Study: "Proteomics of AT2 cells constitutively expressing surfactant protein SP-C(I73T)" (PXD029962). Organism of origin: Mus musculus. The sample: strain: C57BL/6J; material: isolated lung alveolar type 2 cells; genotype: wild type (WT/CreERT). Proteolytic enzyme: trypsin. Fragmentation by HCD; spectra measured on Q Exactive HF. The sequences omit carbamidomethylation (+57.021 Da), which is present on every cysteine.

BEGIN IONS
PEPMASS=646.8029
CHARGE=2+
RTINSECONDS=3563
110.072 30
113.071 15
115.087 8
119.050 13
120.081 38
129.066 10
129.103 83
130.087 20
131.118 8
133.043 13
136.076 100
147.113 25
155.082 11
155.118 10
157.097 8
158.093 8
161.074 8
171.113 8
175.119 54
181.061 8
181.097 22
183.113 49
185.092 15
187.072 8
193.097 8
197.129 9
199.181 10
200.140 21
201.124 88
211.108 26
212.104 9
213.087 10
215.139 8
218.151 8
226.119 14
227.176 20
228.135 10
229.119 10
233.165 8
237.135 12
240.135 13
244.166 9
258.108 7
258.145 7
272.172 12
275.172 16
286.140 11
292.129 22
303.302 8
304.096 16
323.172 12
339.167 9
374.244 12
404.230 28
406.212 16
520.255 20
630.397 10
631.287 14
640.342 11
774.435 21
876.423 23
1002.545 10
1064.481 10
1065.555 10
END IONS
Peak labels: 201.124 = a2; 129.103 = y1-H2O; 211.108 = b2-H2O; 147.113 = y1; 876.423 = y8; 200.140 = y2-H2O; 520.255 = y5; 130.087 = y1-NH3; 304.096 = int(GMD); 275.172 = y3; 406.212 = y4; 631.287 = y6-NH3; 286.140 = b3; 1064.481 = y10; 229.119 = b2; 218.151 = y2; 258.145 = a3
Proposed peptide: EVGMDLQNMGAK, probability 99%
Chemical formula: C52H89N15O19S2 | Error: +0.9 ppm | Backbone bonds with an ion: 8 of 11 | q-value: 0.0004 | Source protein: Hydroxyacid-oxoacid transhydrogenase, mitochondrial (Adhfe1, Q8R0N6) | Residues: 61-72 | Order not fixed by the main ion series: E1-V2, D5-Q7